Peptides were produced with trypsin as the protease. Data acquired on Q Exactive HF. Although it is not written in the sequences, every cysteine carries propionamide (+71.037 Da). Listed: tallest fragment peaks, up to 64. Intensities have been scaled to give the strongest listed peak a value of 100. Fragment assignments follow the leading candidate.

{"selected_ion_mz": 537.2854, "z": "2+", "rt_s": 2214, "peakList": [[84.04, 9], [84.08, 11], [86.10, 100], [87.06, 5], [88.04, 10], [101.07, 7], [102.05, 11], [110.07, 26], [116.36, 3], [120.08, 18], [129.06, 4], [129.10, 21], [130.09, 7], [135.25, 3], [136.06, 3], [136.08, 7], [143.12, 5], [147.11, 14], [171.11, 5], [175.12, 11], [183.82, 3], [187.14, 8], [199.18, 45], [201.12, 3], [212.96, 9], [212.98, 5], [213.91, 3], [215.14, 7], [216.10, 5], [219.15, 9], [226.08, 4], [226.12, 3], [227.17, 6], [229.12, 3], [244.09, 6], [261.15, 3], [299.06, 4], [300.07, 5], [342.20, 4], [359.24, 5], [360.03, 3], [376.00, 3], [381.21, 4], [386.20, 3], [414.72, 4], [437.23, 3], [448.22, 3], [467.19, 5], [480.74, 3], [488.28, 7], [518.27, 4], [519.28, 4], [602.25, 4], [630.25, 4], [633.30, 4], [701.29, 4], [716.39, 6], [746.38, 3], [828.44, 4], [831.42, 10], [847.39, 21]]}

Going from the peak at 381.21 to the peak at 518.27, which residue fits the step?
Difference 137.06, in line with histidine (H) (residue mass 137.06).

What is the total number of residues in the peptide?
9 residues.

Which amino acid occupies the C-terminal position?
K, lysine.

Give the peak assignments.
- 86.10: imm(L/I)
- 199.18: a2
- 110.07: imm(H)
- 129.10: y1-H2O
- 847.39: y7
- 147.11: y1
- 84.08: imm(K-NH3)
- 88.04: imm(D)
- 136.08: imm(Y)
- 130.09: y1-NH3
- 227.17: b2
- 467.19: internal-DVDH
- 381.21: y3
- 633.30: y5
- 518.27: y4
- 342.20: b3
- 229.12: internal-ID
- 480.74: y8 2+
- 201.12: y2-NH3

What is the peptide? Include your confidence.
LIDVDHYAK
Probability: 99%

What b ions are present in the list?
b2 and b3.

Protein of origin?
Spectrin alpha chain, non-erythrocytic 1 (SPTAN1, A0A3Q1N827), residues 638 to 646.